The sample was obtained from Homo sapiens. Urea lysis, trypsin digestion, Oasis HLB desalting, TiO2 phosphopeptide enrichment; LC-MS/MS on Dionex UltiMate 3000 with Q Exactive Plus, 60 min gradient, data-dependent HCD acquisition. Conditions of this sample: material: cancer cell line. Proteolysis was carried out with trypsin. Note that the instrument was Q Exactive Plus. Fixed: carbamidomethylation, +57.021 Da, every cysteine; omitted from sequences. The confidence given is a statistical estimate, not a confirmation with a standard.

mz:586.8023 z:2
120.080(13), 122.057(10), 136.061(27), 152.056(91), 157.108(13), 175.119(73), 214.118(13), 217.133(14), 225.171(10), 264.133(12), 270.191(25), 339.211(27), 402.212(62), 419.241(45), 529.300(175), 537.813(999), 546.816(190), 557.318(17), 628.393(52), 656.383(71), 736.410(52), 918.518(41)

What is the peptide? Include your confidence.
* RLS[+79.9663]FAVPFR [0.99]

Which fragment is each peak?
175.119 y1, 419.241 y3, 736.410 y6, 270.191 b2, 157.108 y1-H2O, 402.212 y3-NH3, 918.518 y8-H3PO4, 339.211 b3-H3PO4, 557.318 b5-H3PO4, 656.383 b6-H3PO4, 537.813 precursor-H3PO4^2+, 120.080 immonium F

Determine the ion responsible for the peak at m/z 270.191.
m/z 270.191 = b2; the first 2 residues (RL), charge 1+.

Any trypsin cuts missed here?
1; cleavage was missed after R1.

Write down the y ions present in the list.
y1, y3 and y6.

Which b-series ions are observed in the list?
b2.